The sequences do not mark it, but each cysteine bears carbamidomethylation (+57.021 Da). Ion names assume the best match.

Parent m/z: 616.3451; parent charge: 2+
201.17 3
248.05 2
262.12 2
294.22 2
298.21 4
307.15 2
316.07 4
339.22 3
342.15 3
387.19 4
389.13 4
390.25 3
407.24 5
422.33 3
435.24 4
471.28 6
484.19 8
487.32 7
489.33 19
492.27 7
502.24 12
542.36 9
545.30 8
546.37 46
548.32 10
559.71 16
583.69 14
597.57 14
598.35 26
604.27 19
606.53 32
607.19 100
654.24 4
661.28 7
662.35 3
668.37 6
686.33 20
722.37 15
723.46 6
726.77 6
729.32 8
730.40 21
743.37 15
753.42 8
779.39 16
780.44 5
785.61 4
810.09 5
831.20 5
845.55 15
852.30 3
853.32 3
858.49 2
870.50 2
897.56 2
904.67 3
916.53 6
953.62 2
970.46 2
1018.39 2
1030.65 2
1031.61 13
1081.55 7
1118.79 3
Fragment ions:
b2: 201.17
b3-H2O: 298.21
b3: 316.07
b4: 387.19
y4-H2O: 471.28
b5-H2O: 484.19
y4: 489.33
b5: 502.24
y5: 546.37
y11^2: 559.71
prec-H2O^2: 607.19
b7-H2O: 668.37
b7: 686.33
y7: 730.40
b8: 743.37
y8: 845.55
y9: 916.53
b10: 953.62
y10: 1031.61
b11: 1081.55
Suggested sequence: LSDADLAGPLQK[Label:2H(4)] (almost certain, 99%)
Modifications: a SILAC label on K12
Calculated mass: 1230.6758 Da
Precursor mass error: -0.1 ppm
Share of listed intensity explained: 53%
Backbone bonds with an ion: 9 of 11
Protein: Condensin complex subunit 1 (NCAPD2, Q15021)
Location: 441-452
Species: Homo sapiens
Residues whose order the peaks leave open: L6-A7, P9-L10

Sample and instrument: Species sampled: Homo sapiens. Affinity purification of GFP-tagged H/ACA RNP proteins (NAF1, NHP2, GAR1) from inducible HEK293 cells with SILAC labelling against control cells without the tagged protein. The aim is to map the interactome and the assembly intermediates of box H/ACA RNPs. Recorded for this sample: strain: Flp-In T-REx 293; material: cells; time: 3 h induction. The proteins underwent trypsin digestion. The mass spectrometer used for acquisition was LTQ Orbitrap Elite. Fragment m/z values are accurate only to about 0.5.